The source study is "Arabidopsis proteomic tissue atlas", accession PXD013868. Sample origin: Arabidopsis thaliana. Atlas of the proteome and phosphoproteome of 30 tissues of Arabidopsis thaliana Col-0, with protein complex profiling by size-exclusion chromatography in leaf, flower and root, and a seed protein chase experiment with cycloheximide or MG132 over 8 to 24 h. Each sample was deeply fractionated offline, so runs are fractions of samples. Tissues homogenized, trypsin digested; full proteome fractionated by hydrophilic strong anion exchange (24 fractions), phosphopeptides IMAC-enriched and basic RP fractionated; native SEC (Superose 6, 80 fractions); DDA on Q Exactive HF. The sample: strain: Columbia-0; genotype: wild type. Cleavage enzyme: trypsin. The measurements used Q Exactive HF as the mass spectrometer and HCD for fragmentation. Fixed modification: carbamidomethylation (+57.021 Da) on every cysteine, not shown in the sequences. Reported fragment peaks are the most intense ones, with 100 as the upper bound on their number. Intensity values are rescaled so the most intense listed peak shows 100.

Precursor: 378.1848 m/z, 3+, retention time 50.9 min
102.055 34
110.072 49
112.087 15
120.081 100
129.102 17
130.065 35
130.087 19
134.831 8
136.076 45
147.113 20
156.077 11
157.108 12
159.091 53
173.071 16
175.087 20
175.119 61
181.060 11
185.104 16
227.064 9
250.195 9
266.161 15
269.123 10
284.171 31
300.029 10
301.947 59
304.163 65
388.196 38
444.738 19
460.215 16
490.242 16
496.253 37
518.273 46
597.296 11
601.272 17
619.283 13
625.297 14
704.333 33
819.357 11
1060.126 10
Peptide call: EDLREWER [99%]
Mods: none
Bond coverage: 6 of 7
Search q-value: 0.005
Measured neutral mass: 1131.533 Da
Order not shown by the fragments: E1-D2
Fragment annotation:
  102.055 a(1)
  112.087 imm. R-NH3
  157.108 y(1)-H2O
  159.091 imm. W
  175.119 y(1)
  227.064 b(2)-H2O
  304.163 y(2)
  388.196 y(5) 2+
  444.738 y(6) 2+
  490.242 y(3)
  496.253 b(4)-H2O
  601.272 y(4)-H2O
  619.283 y(4)
  625.297 b(5)-H2O